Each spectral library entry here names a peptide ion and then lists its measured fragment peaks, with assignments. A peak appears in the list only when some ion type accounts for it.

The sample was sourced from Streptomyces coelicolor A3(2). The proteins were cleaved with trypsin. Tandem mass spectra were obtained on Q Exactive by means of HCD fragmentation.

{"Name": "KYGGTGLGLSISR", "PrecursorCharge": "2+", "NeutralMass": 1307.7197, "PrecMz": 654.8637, "mz": [136.075,158.091,175.117,341.216,632.367,802.474,903.510,1017.555,1180.621], "abundance": [65,13,51,22,16,23,12,100,70], "assignment": ["immonium Y","y1-NH3","y1","int GLGL","y6","y8","y9","y11","y12"]}
Estimated confidence: high, 99%

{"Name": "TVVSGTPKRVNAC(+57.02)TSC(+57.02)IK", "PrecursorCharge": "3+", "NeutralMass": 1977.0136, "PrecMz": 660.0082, "mz": [129.101,130.085,133.042,147.112,159.112,173.127,187.106,201.122,226.152,260.195,300.189,420.224,507.258,593.302,608.307,708.851,717.365,796.398,830.912,831.406,839.915,880.940,889.450], "abundance": [22,6,5,8,3,100,5,36,3,4,3,5,3,3,2,2,12,6,3,4,19,5,19], "assignment": ["y1-H2O","y1-NH3","immonium C(cam)","y1","int VS-CO","a2","int VS","b2","int PK","y2","b3","y3","y4","y16+++","y5","y12-NH3++","y12++","y14++","y15-H2O++","y15-NH3++","y15++","y16-NH3++","y16++"]}
Estimated confidence: high, 99%